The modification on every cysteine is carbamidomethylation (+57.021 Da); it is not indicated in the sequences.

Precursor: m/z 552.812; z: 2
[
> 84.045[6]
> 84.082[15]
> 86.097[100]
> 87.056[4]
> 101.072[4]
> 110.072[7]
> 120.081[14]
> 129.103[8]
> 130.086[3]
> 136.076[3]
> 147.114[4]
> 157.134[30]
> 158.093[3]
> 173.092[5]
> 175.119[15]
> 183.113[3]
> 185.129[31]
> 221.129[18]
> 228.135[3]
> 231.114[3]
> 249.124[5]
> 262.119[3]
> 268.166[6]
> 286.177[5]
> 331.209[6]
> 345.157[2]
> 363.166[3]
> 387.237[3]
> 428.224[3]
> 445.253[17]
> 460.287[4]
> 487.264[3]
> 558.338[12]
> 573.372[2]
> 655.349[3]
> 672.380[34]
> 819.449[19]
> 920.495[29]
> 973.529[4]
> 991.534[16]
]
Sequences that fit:
* IATFNINGVR: 99%
Modifications: none | Elemental formula: C49H81N15O14 | Matched intensity: 86% | Bonds covered: 8 of 9 | Source protein: Exodeoxyribonuclease III (Pden_0929, A1B0J6) | Position in protein: 3-12 | Taxon: Paracoccus denitrificans | Precursor neutral mass: 1103.609 Da
Labelled peaks: immonium L/I (86.097) | immonium N (87.056) | immonium F (120.081) | a2 (157.134) | y1-NH3 (158.093) | int AT (173.092) | y1 (175.119) | b2 (185.129) | int TF-CO (221.129) | int NI (228.135) | int TF-H2O (231.114) | int TF (249.124) | int FN (262.119) | b3-H2O (268.166) | b3 (286.177) | y3 (331.209) | int TFN-H2O (345.157) | int TFN (363.166) | y4-NH3 (428.224) | y4 (445.253) | y9-H2O^2 (487.264) | y5 (558.338) | y6-NH3 (655.349) | y6 (672.380) | y7 (819.449) | y8 (920.495) | y9-H2O (973.529) | y9 (991.534)

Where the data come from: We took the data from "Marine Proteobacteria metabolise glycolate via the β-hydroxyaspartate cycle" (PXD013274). Taxon: Paracoccus denitrificans PD1222. The sample: strain: PD1222; material: cells; time: mid-exponential phase; extract: SDS lysate, tryptic peptides (SP3). Proteins were digested with trypsin. Which instrument? Q Exactive.